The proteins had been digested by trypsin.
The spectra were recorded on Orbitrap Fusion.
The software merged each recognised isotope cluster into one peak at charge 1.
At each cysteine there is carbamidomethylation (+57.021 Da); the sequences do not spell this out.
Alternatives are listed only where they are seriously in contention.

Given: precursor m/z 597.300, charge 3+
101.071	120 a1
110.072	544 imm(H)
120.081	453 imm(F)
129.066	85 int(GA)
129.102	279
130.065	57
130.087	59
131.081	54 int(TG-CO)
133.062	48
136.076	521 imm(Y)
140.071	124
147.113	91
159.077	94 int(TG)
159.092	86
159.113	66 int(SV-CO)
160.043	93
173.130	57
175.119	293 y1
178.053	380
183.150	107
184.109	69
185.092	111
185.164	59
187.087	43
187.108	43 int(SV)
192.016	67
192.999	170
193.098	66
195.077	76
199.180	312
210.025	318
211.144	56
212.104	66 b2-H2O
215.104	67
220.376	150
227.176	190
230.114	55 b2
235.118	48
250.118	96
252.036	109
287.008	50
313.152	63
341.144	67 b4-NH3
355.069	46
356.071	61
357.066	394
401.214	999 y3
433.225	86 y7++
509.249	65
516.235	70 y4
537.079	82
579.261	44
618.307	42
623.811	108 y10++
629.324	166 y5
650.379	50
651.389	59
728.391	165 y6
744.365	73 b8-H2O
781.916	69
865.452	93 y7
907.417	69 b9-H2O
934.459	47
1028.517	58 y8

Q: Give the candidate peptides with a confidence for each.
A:
#1 QTGASVFAYHVLDPER (near certain)

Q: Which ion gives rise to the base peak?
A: m/z 401.214 represents y3, namely the last 3 residues (PER), charge 1+.

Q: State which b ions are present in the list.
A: b2.

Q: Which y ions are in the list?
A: y1, y3, y4, y5, y6, y7, y8 and y10.

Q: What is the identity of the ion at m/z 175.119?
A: What appears at m/z 175.119 is y1, namely the last residue (R), charge 1+.